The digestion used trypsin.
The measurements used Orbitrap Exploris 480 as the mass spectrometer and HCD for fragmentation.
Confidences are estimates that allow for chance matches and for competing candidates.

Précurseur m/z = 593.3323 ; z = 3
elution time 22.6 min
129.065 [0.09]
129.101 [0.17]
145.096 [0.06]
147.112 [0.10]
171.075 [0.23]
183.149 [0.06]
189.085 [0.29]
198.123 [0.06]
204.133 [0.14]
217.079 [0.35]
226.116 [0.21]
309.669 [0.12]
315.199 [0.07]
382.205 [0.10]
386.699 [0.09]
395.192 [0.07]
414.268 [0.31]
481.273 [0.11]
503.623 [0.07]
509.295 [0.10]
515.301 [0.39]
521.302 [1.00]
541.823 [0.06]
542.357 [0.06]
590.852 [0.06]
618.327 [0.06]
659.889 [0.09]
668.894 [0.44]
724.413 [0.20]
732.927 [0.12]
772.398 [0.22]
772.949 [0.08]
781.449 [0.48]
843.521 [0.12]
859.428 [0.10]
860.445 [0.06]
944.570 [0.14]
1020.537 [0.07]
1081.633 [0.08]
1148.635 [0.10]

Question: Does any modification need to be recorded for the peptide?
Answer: No, none to report.

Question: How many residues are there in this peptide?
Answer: 17 amino acid residues.

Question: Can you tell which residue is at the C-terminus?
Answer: K, that is, lysine.

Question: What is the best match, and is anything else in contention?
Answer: TDPQGVVHTSTLKPIGK
Conf.: 99%

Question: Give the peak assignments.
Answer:
129.10 y1-18
147.11 y1
189.09 a2
198.12 internal-PQ-28
204.13 y2
217.08 b2
226.12 internal-PQ
382.21 internal-PQGV
414.27 y4
481.27 internal-PQGVV
521.30 y15^3+
542.36 y5
590.85 y11^2+
618.33 internal-PQGVVH
659.89 y13-18^2+
668.89 y13^2+
724.41 y14-17^2+
732.93 y14^2+
781.45 y15^2+
843.52 y8
944.57 y9
1081.63 y10